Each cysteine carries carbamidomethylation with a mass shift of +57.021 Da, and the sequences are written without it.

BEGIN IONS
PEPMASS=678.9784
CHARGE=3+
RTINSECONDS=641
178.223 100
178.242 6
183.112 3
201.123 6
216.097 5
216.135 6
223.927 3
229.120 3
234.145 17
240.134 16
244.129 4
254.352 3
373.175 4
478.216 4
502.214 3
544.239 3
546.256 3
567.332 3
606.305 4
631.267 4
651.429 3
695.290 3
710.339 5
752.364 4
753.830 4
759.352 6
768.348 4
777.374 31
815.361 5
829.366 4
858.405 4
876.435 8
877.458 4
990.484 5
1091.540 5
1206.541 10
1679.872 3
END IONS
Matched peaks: 234.145 (y2), 478.216 (y4), 606.305 (y5), 777.374 (y7), 876.435 (y8), 990.484 (y9), 1091.540 (y10), 1206.541 (y11), 710.339 (y14++), 373.175 (b3), 502.214 (b4), 829.366 (b8), 216.135 (y2-H2O), 759.352 (y7-H2O), 240.134 (b2-H2O), 216.097 (internal TN), 244.129 (internal KN(deam))
Top candidate: EKN(deam)ENGGVDTNVGNKEDSK (confidence 90%); alternatively EKNEN(deam)GGVDTNVGNKEDSK (confidence 10%)
PTMs: deamidation on N3; Chemical formula: C80H131N25O37; Calculated mass: 2033.9138 Da; Share of listed intensity explained: 44%; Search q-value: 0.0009; Observed mass: 2033.913 Da

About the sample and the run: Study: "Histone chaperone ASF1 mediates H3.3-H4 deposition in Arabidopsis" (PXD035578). The specimen is from Arabidopsis thaliana. Proteolysis: trypsin. Fragmentation technique: HCD.